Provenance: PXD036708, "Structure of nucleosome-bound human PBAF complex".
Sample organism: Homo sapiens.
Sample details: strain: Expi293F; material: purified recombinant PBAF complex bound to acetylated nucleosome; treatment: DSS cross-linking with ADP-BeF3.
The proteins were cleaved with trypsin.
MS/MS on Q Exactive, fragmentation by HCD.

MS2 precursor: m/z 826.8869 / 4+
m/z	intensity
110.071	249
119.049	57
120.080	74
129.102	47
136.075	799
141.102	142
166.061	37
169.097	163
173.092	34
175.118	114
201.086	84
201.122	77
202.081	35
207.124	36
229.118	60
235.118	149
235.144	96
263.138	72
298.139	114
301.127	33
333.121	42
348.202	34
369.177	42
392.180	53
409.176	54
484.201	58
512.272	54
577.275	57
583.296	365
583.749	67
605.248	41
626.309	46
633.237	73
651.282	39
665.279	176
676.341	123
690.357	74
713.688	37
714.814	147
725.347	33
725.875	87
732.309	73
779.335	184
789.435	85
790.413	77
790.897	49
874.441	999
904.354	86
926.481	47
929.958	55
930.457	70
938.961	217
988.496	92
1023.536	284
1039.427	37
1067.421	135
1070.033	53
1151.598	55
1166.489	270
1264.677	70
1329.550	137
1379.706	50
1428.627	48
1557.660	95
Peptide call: NSMYHVGDYVYVEPAEAN[Deamidated]LQPHIVC[Carbamidomethyl]IER
Conf.: confident, 99%
Mass error: -4.4 ppm
Intensity explained: 93%
Bonds covered: 19 of 27
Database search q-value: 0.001
Protein's organism: Homo sapiens
What each peak is:
ion	m/z
y1	175.118
y4	577.275
y5	676.341
y7	926.481
y8	1023.536
y8++	512.272
y9	1151.598
y10	1264.677
y11	1379.706
y11++	690.357
y12++	725.875
y15++	874.441
y15+++	583.296
y16++	938.961
y16+++	626.309
y17++	988.496
y18++	1070.033
y18+++	713.688
b2	202.081
b3	333.121
b5	633.237
b6	732.309
b8	904.354
b9	1067.421
b10	1166.489
b10++	583.749
b11	1329.550
b11++	665.279
b12	1428.627
b12++	714.814
b13	1557.660
b13++	779.335
y16-H2O++	929.958
a5	605.248
a9	1039.427
int PA-CO	141.102
int PA	169.097
int AE-CO	173.092
int AE	201.086
int VE-CO	201.122
int PH-CO	207.124
int VE	229.118
int PH	235.118
int YV-CO	235.144
int YV	263.138
int EPA	298.139
int YH	301.127
int PHI	348.202
int PAEA	369.177
int YVE	392.180
int PAEAN[Deamidated]	484.201
imm(H)	110.071
imm(Y)	136.075
y16-H2O++ iso1	930.457